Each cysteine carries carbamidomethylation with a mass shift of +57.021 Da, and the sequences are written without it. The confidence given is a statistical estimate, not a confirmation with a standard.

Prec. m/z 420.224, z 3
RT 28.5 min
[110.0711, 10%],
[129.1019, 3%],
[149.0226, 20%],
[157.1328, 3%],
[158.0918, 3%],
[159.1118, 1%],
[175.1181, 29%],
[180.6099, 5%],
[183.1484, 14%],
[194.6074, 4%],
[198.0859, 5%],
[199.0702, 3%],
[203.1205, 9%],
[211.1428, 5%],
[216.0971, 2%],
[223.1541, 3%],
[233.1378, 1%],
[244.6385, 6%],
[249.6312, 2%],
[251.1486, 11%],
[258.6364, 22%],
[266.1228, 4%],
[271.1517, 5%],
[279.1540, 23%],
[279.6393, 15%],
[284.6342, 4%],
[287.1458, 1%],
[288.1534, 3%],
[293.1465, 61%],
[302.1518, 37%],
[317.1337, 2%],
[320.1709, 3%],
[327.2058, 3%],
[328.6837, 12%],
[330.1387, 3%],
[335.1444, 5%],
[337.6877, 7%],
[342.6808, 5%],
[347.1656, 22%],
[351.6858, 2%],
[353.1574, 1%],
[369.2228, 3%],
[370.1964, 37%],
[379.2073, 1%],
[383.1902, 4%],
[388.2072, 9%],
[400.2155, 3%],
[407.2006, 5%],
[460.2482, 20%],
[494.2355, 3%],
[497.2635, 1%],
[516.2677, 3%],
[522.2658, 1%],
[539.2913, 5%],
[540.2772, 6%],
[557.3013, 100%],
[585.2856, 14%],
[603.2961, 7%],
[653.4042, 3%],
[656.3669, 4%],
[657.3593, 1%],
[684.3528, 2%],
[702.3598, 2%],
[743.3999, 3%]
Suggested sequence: HLHQSVPLGDR [0.99]
PTMs: none
Elemental formula: C54H87N19O16
Monoisotopic mass: 1257.6578 Da
Bonds covered: 8 of 10
From protein: Myeloma-overexpressed gene protein (MYEOV, Q96EZ4)
Residues: 44-54
Organism: Homo sapiens
Residues whose order the peaks leave open: H1-L2, G9-D10
Annotation: 557.3013 -> y5 | 293.1465 -> b5-H2O 2+ | 370.1964 -> b3-H2O | 302.1518 -> b5 2+ | 175.1181 -> y1 | 279.1540 -> y5 2+ | 258.6364 -> b4 2+ | 347.1656 -> y3 | 460.2482 -> y4 | 585.2856 -> b5-H2O | 183.1484 -> PL-CO internal | 251.1486 -> b2 | 110.0711 -> imm. H | 388.2072 -> b3 | 603.2961 -> b5 | 540.2772 -> y5-NH3 | 335.1444 -> HQS-H2O internal | 198.0859 -> QS-H2O internal | 342.6808 -> b6-H2O 2+ | 539.2913 -> y5-H2O | 211.1428 -> PL internal | 194.6074 -> b3 2+ | 383.1902 -> PLGD internal | 266.1228 -> HQ internal | 656.3669 -> y6 | 158.0918 -> y1-NH3 | 516.2677 -> b4 | 320.1709 -> y6-NH3 2+ | 330.1387 -> y3-NH3 | 743.3999 -> y7 | 400.2155 -> b7 2+ | 223.1541 -> a2 | 249.6312 -> b4-H2O 2+ | 684.3528 -> b6-H2O | 351.6858 -> b6 2+ | 702.3598 -> b6 | 216.0971 -> QS internal | 379.2073 -> LHQ internal | 353.1574 -> HQS internal | 233.1378 -> b2-H2O

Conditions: The sample analysed here came from Homo sapiens. The spectra were recorded with HCD fragmentation.